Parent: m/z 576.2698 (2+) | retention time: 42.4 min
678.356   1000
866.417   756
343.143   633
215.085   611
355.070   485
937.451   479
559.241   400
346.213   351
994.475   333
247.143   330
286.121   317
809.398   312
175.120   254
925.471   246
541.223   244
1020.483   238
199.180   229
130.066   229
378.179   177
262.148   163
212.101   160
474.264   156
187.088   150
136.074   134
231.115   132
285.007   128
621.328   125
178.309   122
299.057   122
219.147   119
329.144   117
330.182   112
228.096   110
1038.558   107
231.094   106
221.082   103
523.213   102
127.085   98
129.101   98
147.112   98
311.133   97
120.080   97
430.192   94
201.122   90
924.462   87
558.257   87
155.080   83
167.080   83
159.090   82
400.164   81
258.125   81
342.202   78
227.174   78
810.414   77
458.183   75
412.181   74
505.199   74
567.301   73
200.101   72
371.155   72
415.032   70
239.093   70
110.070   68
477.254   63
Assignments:
m/z 175.120: y1+ +R
m/z 474.264: y4+ +GLE
m/z 621.328: y5+ +F
m/z 678.356: y6+ +G
m/z 809.398: y7+ +M
m/z 866.417: y8+ +G
m/z 937.451: y9+ +A
m/z 994.475: y10+ +G
m/z 215.085: b2+ +[Delta:H(2)C(2)]-MG
m/z 286.121: b3+ +A
m/z 343.143: b4+ +G
m/z 130.066: a1+
m/z 187.088: a2+
m/z 258.125: a3+
m/z 120.080: immonium F
Rank 1: [Delta:H(2)C(2)]-MGAGMGFGLER 0.90
PTMs: an acetaldehyde adduct on the N-terminus; Theoretical neutral mass: 1150.5263 Da; Share of listed intensity explained: 46%; Bond coverage: 8 of 10; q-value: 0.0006; Source protein: Heterogeneous nuclear ribonucleoprotein M (Hnrnpm, Q9D0E1)

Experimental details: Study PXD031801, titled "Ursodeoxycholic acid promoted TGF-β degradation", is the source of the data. Sample origin: Mus musculus. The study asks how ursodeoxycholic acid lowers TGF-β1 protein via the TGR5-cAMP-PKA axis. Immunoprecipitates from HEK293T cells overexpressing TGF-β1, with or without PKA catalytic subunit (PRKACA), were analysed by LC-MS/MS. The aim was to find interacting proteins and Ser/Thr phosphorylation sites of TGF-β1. enzyme=trypsin. Precursors were fragmented using HCD; instrument: Orbitrap Fusion Lumos.